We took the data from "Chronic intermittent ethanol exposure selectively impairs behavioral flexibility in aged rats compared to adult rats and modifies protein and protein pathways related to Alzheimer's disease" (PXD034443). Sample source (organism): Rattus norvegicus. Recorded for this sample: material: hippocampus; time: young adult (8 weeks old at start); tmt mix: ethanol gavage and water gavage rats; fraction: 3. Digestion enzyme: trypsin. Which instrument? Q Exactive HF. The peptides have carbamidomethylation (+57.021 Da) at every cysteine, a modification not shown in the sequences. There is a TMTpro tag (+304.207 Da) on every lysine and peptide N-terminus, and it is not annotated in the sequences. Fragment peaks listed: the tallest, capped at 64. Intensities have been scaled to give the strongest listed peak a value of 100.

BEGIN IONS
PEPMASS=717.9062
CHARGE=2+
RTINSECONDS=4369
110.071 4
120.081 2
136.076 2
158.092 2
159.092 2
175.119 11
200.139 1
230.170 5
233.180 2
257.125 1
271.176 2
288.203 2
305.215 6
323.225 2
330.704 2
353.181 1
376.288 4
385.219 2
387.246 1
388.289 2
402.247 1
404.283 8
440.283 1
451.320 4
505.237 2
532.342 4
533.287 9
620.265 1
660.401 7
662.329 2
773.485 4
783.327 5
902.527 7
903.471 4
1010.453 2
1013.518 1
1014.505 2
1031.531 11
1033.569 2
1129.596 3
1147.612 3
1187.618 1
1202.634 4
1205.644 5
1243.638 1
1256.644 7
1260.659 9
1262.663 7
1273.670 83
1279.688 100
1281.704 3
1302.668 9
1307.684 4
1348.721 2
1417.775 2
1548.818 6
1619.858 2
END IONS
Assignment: VQQLEMNLR [confident]
Modified residues: only the fixed ones | Elemental formula: C55[13C]7H108N16[15N]2O18S | Precursor error: -0.5 ppm | Backbone bonds with an ion: 8 of 8 | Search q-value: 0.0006 | Observed mass: 1433.798 Da | Cleavage: one end was not made by the enzyme
Labelled peaks: y1 at 175.119; y2 at 288.203; y3 at 402.247; y4 at 533.287; y5 at 662.329; y7 at 903.471; y8 at 1031.531; b1 at 404.283; b2 at 532.342; b3 at 660.401; b4 at 773.485; b5 at 902.527; b6 at 1033.569; b7 at 1147.612; y1-NH3 at 158.092; y2-NH3 at 271.176; y3-NH3 at 385.219; y8-H2O at 1013.518; y8-NH3 at 1014.505; b7-H2O at 1129.596; a1 at 376.288; tag ion at 305.215